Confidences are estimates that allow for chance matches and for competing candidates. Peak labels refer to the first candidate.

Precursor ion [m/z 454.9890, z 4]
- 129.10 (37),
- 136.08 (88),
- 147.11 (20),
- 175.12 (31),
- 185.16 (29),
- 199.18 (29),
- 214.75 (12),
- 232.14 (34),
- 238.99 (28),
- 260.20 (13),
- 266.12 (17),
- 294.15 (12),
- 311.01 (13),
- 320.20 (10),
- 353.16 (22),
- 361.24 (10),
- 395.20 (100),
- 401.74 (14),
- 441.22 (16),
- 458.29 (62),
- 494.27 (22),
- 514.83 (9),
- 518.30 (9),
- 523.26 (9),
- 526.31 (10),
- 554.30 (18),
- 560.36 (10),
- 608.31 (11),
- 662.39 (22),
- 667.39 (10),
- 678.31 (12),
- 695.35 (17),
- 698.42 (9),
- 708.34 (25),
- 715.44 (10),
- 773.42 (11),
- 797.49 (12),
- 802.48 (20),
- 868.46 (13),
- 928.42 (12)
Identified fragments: 147.11 = y(1), 260.20 = y(2), 361.24 = y(3), 458.29 = y(4), 662.39 = y(6), 266.12 = b(2), 353.16 = b(3), 523.26 = b(5), 708.34 = b(7), 928.42 = b(9), 129.10 = y(1)-H2O, 773.42 = y(7)-NH3, 136.08 = Imm-Y
First choice: HQSLGGQYGVQGFPTIK
Match probability: 0.99
Also possible: nothing close
Matched intensity: 40%
Organism: Mus musculus
Neutral mass: 1815.927 Da
Stretches of unproven order: H1-Q2, L4-G5, G6-Q7, Y8-G9, V10-Q11, G12-F13
Looks chimeric with: FGVHLISNVYGR, charge 3, m/z 454.58; its peaks: 175.12 = y(1), 232.14 = y(2), 395.20 = y(3), 441.22 = b(4), 494.27 = y(4), 554.30 = b(5), 608.31 = y(5), 667.39 = b(6), 695.35 = y(6), 868.46 = b(8)

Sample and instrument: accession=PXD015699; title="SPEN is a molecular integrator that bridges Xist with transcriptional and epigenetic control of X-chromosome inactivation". The sample was prepared from Mus musculus. Experimental condition: material: nuclear extract; extract: GFP-trap immunoprecipitate. Protease: trypsin. Fragmentation was carried out by HCD, with Q Exactive HF-X as the instrument.